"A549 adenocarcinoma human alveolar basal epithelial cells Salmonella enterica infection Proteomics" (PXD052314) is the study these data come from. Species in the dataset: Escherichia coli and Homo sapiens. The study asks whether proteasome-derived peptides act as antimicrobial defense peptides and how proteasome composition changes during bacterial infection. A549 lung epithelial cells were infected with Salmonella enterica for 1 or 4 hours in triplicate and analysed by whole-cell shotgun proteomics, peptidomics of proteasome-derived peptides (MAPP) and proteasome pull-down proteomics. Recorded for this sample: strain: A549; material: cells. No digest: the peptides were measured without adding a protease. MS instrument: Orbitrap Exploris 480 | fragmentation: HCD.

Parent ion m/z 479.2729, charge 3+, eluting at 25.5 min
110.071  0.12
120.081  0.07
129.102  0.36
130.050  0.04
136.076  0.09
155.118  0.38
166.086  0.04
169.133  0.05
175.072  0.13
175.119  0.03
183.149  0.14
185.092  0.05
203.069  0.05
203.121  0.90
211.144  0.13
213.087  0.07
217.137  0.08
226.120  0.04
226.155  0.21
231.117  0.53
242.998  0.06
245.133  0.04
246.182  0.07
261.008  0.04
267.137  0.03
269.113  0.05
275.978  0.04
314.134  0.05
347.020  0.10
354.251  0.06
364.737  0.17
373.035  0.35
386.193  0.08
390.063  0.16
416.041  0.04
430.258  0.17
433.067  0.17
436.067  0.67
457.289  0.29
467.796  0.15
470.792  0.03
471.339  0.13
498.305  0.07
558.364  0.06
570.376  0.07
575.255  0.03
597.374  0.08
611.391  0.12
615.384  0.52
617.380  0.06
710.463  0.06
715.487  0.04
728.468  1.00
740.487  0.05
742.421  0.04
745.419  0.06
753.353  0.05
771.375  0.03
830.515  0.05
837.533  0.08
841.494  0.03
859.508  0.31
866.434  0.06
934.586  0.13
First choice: DSGNKPPGLLPRKG
Certainty: fairly confident, 90%
Modified residues: none
Formula: C62H106N20O19
Monoisotopic mass: 1434.7943 Da
Precursor mass error: +1.8 ppm
Share of listed intensity explained: 12%
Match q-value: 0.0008
From protein: Glutathione S-transferase kappa 1 (GSTK1, Q9Y2Q3)
Position in protein: 50-63
Neutral mass: 1434.797 Da
Stretches of unproven order: D1-S2, G3-K5, P11-G14
Peaks accounted for: 457.289 y(4)+, 570.376 y(5)+, 740.487 y(7)+, 837.533 y(8)+, 934.586 y(9)+, 467.796 y(9)++, 617.380 y(12)++, 203.069 b(2)+, 753.353 b(8)+, 866.434 b(9)+, 175.072 a(2)+